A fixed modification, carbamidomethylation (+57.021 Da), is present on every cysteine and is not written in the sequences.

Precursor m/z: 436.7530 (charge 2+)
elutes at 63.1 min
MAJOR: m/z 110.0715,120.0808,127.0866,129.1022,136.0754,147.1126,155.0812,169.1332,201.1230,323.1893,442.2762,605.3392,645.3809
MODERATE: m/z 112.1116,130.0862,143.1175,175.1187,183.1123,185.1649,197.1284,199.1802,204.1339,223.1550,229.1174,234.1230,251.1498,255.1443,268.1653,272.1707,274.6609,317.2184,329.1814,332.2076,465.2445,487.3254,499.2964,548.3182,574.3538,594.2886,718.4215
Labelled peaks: 127.0866 is a2+, 136.0754 is Y immonium, 155.0812 is b2+, 175.1187 is y1+, 255.1443 is y2-NH3+, 268.1653 is b3+, 272.1707 is y2+, 442.2762 is y4+, 605.3392 is y5+, 718.4215 is y6+
Peptide call: [+26.0157]-AGLYGLPR [85%]
Monoisotopic mass: 871.4916 Da | Precursor error: -0.2 ppm | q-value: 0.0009 | Protein match: Fatty acid synthase (FASN, P49327) | Protein positions: 42-49 | Taxon: Homo sapiens | Residues whose order the peaks leave open: A1-G2, G5-L6

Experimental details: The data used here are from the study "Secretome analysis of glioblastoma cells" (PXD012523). This one is from Homo sapiens. Conditions of this sample: strain: LN308 glioblastoma cell line; material: conditioned medium (secretome); medium: serum-free DMEM; extract: ethanol-precipitated proteins, tryptic digest. Digestion protease: trypsin. Mass spectrometer Q Exactive, fragmentation HCD.